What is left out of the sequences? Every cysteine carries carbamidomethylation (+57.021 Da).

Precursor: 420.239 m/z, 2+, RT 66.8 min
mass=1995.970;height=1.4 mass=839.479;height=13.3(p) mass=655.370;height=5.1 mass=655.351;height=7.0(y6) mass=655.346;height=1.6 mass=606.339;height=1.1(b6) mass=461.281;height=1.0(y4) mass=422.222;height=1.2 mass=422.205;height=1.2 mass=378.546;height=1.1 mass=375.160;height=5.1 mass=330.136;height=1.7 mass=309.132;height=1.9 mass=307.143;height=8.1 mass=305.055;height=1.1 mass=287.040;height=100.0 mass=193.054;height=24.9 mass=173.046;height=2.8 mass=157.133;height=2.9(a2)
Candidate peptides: {"AIGHNISK": "fairly high"}
PTMs: none; Chemical formula: C36H62N12O11; Intensity explained: 14%; Bonds covered: 3 of 7; Species: Helicobacter pylori

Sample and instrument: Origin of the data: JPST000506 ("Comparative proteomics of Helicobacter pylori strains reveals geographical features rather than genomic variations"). Experimental condition: organism: Helicobacter pylori. Proteins were subjected to digestion with trypsin.